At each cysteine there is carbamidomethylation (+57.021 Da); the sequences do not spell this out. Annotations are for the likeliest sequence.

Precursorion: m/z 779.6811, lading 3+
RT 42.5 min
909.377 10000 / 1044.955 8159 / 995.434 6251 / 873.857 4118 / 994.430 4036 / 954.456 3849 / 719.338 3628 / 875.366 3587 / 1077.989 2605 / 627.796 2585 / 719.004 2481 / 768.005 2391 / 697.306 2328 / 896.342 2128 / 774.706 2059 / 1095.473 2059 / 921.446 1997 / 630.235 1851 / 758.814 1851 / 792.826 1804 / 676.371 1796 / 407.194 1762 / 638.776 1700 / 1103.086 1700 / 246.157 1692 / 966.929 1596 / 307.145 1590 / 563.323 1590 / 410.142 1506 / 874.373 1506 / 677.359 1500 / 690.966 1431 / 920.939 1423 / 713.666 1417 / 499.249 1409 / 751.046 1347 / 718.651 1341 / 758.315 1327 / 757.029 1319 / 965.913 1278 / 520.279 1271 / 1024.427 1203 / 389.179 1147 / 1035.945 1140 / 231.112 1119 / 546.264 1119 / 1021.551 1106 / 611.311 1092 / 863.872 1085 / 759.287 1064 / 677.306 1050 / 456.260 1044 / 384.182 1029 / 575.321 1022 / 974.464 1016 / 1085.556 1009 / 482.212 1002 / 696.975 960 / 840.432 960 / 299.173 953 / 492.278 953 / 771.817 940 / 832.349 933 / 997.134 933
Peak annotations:
| m/z | ion |
|---|---|
| 307.145 | y2 +CK |
| 630.235 | y4 +CY |
| 759.287 | y5 +E |
| 896.342 | y6 +H |
| 1024.427 | y7 +K |
| 677.306 | y10++ +DTL |
| 873.857 | y13++ +YDD |
| 909.377 | y14++ +A |
| 965.913 | y15++ +I |
| 994.430 | y16++ +G |
| 1044.955 | y17++ +T |
| 696.975 | y17+++ |
| 1095.473 | y18++ +T |
| 407.194 | b4 |
| 520.279 | b5 +I |
| 1035.945 | y17-H2O++ |
| 231.112 | b2-H2O |
| 389.179 | b4-H2O |
| 697.306 | y17+++ isotope |
Best candidate: FTTGIAYDDDTLKHECYCK, 50%; or FTTGLAYDDDTLKHECYCK, 50%
Leucine and isoleucine cannot be told apart here.

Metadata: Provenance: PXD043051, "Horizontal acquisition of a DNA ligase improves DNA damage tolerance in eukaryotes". The sample material stems from Adineta vaga. Digest: trypsin. MS/MS acquired on timsTOF Pro.